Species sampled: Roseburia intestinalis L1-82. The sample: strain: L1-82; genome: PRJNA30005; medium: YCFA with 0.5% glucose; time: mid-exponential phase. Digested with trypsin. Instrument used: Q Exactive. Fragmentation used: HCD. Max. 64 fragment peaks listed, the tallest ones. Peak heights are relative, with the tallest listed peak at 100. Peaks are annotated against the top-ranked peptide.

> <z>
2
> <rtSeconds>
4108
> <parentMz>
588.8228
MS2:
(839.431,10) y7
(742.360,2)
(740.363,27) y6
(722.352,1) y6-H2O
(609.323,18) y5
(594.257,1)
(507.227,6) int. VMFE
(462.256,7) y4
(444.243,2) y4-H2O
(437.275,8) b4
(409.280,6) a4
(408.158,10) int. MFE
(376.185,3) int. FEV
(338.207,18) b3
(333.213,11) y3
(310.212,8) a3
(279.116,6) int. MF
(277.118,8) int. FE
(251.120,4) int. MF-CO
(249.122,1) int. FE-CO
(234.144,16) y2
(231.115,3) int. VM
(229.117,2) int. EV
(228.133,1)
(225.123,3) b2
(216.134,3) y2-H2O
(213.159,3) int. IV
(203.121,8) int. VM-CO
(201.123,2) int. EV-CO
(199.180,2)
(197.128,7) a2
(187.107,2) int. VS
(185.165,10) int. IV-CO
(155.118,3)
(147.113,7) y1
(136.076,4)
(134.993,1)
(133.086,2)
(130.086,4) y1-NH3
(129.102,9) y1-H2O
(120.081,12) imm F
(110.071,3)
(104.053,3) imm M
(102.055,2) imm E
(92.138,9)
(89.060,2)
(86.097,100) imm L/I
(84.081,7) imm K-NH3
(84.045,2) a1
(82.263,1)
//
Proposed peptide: (pyro)-QLIVMFEVSK
How sure: almost certain
Could also be: none found
PTMs: cyclisation to pyroglutamate on the N-terminus; Chemical formula: C55H89N11O15S; Calculated monoisotopic mass: 1175.6260 Da; Precursor error: +4.3 ppm; Bonds covered: 8 of 9; Observed mass: 1175.631 Da